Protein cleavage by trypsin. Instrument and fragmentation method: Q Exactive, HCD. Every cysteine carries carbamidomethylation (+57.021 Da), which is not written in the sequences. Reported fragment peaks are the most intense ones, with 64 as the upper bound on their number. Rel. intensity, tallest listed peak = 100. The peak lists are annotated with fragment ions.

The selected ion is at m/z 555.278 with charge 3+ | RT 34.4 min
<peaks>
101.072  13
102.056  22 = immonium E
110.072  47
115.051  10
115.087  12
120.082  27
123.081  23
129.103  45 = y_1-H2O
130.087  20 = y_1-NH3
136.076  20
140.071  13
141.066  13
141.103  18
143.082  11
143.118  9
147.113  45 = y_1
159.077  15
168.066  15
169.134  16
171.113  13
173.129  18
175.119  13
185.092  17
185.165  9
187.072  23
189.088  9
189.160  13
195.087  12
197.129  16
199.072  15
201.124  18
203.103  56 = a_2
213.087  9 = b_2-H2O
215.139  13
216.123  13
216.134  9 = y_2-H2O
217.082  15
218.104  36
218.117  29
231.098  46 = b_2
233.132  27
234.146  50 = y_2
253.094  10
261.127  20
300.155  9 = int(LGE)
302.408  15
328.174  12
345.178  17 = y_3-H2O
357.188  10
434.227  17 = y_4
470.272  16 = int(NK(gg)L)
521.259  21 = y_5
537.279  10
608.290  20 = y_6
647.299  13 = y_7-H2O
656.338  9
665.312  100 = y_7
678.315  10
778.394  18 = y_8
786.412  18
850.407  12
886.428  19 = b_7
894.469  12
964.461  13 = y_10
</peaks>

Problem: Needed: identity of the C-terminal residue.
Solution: That is lysine (K).

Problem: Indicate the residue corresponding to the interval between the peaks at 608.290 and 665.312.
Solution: For a gap of 57.022, the match is glycine (G), with residue mass 57.021.

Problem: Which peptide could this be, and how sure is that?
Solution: TENK(gg)LGELGSSAESK, 99%

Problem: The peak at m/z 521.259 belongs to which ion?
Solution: m/z 521.259 represents y_5, namely the last 5 residues (SAESK), charge 1+.

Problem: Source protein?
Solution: Microtubule cross-linking factor 1 (MTCL1, Q9Y4B5), residues 1192 to 1206.